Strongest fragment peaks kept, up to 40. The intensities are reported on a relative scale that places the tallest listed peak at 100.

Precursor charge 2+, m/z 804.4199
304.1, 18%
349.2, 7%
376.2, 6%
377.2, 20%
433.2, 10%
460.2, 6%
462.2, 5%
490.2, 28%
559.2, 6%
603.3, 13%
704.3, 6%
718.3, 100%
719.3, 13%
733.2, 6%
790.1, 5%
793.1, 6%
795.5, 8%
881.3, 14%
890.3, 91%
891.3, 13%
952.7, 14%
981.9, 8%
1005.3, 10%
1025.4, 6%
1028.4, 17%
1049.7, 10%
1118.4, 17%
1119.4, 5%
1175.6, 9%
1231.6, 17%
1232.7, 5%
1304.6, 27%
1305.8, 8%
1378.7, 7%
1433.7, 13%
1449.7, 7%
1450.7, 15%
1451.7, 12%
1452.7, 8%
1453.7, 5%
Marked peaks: 304.1 is y2; 433.2 is y3; 890.3 is y6; 1005.3 is y7; 1118.4 is y8; 1231.6 is y9; 377.2 is b1; 490.2 is b2; 603.3 is b3; 718.3 is b4; 881.3 is b5; 1028.4 is b6; 1175.6 is b7; 1304.6 is b8; 1433.7 is b9; 349.2 is a1; 462.2 is a2; 795.5 is precursor-18^2; 719.3 is b4 M+1; 891.3 is y6 M+1; 1119.4 is y8 M+1; 1232.7 is y9 M+1; 1305.8 is b8 M+1
Suggested sequence: [+229.1629]-FILDYFFEER
Est. probability: 99%
Monoisotopic mass: 1606.8234 Da; Share of listed intensity explained: 78%; Backbone bonds with an ion: 9 of 9; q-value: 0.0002; Source protein: Copine-8 (CPNE8, Q86YQ8); Organism: Homo sapiens

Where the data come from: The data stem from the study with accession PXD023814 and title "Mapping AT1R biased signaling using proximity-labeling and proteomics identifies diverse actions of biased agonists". Sample species: Homo sapiens. Recorded for this sample: material: cells (streptavidin-enriched proximity-labeled proteins); genotype: doxycycline-inducible AT1R-APEX overexpression; extract: biotin-streptavidin enrichment; method: TMT multiplexed labeling, Orbitrap. Proteins were subjected to digestion with trypsin. Fragmentation was done with CID. Fragments were measured at unit resolution, so match them within 0.5 m/z.